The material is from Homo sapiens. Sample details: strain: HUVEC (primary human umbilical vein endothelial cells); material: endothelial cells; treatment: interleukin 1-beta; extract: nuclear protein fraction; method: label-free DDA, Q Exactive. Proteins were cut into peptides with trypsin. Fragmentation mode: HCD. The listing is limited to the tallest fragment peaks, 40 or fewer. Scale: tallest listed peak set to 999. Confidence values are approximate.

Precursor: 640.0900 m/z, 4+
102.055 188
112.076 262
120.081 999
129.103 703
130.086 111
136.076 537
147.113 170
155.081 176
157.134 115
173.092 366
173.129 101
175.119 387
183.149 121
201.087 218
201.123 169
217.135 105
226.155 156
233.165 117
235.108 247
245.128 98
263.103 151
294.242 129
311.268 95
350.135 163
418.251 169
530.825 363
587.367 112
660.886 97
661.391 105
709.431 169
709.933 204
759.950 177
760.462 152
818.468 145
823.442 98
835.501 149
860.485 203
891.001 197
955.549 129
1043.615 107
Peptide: AESDFVKFDTPFLPKPLFFRR, fairly confident, 90%
Chemical formula: C124H181N29O30
Explained intensity: 58%
Protein: Ribosomal RNA processing protein 1 homolog B (RRP1B, Q14684)
Location: 638-658
Taxon: Homo sapiens
Fragment annotation:
imm E 102.055
imm F 120.081
a2 173.092
y1 175.119
b2 201.087
int PF-28 217.135
int PK 226.155
int DF-28 235.108
int PF 245.128
int DF 263.103
int SDF 350.135
y6^2+ 418.251
y8^2+ 530.825
y9^2+ 587.367
y11^2+ 709.431
y11^2+ M+1 709.933
y12^2+ 759.950
y6-17 818.468
y6 835.501
y14^2+ 891.001
y8-17 1043.615